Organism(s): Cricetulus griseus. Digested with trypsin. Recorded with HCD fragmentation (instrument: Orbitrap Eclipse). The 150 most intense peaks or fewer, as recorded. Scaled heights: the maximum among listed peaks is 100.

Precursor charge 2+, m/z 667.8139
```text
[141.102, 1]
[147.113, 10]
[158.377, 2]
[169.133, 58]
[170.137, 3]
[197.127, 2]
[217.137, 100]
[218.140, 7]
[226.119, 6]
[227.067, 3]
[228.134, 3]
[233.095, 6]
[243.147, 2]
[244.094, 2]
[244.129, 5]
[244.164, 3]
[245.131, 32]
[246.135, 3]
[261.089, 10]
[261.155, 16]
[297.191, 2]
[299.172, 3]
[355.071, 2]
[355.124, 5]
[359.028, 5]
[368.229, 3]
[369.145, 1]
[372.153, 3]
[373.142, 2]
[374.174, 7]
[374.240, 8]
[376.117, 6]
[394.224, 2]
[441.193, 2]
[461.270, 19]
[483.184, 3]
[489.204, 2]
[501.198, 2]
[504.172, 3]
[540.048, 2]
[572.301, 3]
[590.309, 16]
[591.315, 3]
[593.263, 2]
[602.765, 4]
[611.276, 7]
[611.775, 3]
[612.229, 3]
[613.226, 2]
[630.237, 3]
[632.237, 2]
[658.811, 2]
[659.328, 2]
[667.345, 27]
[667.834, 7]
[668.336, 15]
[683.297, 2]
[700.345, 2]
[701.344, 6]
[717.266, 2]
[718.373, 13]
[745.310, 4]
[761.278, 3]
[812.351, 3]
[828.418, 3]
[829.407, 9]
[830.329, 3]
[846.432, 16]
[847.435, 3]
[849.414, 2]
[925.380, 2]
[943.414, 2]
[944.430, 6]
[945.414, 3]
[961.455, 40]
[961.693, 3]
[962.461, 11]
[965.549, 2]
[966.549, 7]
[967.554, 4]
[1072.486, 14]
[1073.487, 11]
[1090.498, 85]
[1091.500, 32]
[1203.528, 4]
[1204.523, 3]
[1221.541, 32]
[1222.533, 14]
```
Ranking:
1) IMEDQQESLNK - 0.99
PTMs: none | Precursor error: -3.8 ppm | Share of listed intensity explained: 72% | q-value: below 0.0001 | Precursor neutral mass: 1333.613 Da | Residues whose order the peaks leave open: none
Interpreted peaks: y(1) (147.113), y(2) (261.155), y(3) (374.240), y(4) (461.270), y(5) (590.309), y(6) (718.373), y(7) (846.432), y(8) (961.455), y(9) (1090.498), y(10) (1221.541), y(10) 2+ (611.276), b(2) (245.131), b(3) (374.174), b(4) (489.204), b(6) (745.310), y(2)-H2O (243.147), y(2)-NH3 (244.129), y(5)-H2O (572.301), y(6)-NH3 (701.344), y(7)-H2O (828.418), y(7)-NH3 (829.407), y(8)-NH3 (944.430), y(9)-H2O (1072.486), y(10)-H2O (1203.528), y(10)-NH3 2+ (602.765), a(2) (217.137), p-H2O 2+ (658.811), int(LN) (228.134), int(ME-CO) (233.095), int(DQ) (244.094), int(ME) (261.089), int(DQQ) (372.153), int(MED) (376.117), int(MEDQ) (504.172), a(2) isotope (218.140), b(2) isotope (246.135), y(5) isotope (591.315), y(10) 2+ isotope (611.775), y(7) isotope (847.435), y(8) isotope (962.461), y(9)-H2O isotope (1073.487), y(9) isotope (1091.500), y(10)-H2O isotope (1204.523)